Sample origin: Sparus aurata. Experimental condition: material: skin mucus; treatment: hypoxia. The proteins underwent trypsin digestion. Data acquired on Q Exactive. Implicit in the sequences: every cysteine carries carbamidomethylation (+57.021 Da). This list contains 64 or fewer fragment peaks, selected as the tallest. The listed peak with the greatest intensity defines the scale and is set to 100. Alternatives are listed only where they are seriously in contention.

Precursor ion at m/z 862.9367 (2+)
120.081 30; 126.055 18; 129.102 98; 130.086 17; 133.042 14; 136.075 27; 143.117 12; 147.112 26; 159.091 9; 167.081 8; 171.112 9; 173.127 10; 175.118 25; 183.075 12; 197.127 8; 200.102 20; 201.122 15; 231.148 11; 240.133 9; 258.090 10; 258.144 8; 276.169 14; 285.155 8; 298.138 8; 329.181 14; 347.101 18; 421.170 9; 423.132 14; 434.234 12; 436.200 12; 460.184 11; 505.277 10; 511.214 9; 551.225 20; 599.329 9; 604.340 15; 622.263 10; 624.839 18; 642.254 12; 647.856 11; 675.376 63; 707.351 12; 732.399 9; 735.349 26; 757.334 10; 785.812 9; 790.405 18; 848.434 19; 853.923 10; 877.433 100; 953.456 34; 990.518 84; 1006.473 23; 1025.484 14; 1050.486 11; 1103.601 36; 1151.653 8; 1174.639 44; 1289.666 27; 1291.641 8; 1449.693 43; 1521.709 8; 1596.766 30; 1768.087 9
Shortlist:
#1 KFCDALISDAGIATSR	0.99
Formula: C73H121N21O25S | Theoretical neutral mass: 1723.8563 Da | Intensity explained: 60% | Bonds covered: 12 of 15 | Taxon: Sparus aurata | Measured neutral mass: 1723.859 Da
Matched peaks: 120.08 = immonium F, 133.04 = immonium C(cam), 143.12 = internal GI-CO, 171.11 = internal GI, 173.13 = internal IS-CO, 175.12 = y1+, 201.12 = internal IS, 276.17 = b2+, 347.10 = internal CDA, 423.13 = internal FCD, 434.23 = y4+, 436.20 = b3+, 460.18 = internal CDAL, 551.23 = b4+, 604.34 = y6+, 622.26 = b5+, 675.38 = y7+, 707.35 = a6+, 735.35 = b6+, 790.41 = y8+, 848.43 = b7+, 853.92 = parent-H2O++, 877.43 = y9+, 990.52 = y10+, 1050.49 = b9+, 1103.60 = y11+, 1174.64 = y12+, 1289.67 = y13+, 1291.64 = b12+, 1449.69 = y14+, 1596.77 = y15+